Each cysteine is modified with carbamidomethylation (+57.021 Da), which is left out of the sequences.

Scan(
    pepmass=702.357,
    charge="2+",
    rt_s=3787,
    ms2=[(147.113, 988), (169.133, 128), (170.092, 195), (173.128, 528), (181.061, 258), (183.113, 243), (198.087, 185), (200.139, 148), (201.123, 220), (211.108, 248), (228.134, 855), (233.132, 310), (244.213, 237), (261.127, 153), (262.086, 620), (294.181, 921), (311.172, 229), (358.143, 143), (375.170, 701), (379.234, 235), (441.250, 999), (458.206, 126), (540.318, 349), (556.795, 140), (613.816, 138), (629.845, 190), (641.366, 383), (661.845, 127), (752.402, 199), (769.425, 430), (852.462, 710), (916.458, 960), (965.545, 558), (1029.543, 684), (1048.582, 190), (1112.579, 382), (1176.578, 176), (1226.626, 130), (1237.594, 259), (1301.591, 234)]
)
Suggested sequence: INM(ox)IM(ox)QTVFFK
Estimated confidence: 99%
Mods: oxidation on M3 and oxidation on M5
Chemical formula: C64H102N14O17S2
Calculated monoisotopic mass: 1402.6989 Da
Cleavages seen: 9 of 10
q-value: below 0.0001
From protein: pyruvate dehydrogenase (NADP(+)) (EHI_051060, C4LTX6)
Location: 553-563
Species: Entamoeba histolytica
Observed mass: 1402.699 Da
Peak assignments: 147.113: y1, 294.181: y2, 441.250: y3, 540.318: y4, 641.366: y5, 769.425: y6, 916.458: y7, 1029.543: y8, 1176.578: y9, 228.134: b2, 375.170: b3, 752.402: y6-17, 852.462: y7-64, 965.545: y8-64, 1112.579: y9-64, 1226.626: y10-64, 211.108: b2-17, 311.172: b3-64, 358.143: b3-17, 200.139: a2, 173.128: TV-28 internal, 183.113: TV-18 internal, 201.123: TV internal, 233.132: M(ox)I-28 internal, 261.127: M(ox)I internal, 262.086: NM(ox) internal

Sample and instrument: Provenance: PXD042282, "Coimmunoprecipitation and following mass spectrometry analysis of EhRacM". Sample source (organism): Entamoeba histolytica HM-1:IMSS. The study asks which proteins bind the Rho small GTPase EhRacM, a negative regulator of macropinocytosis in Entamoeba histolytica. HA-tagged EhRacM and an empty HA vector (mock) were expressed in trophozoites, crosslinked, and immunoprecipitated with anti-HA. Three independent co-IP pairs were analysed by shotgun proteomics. Sample details: strain: HM-1:IMSS; material: trophozoites; genotype: HA-EhRacM overexpression; treatment: DSP crosslinking; medium: BIS medium; extract: anti-HA co-immunoprecipitation eluate. Proteins were digested with trypsin. Tandem mass spectra were obtained on Orbitrap Fusion Lumos.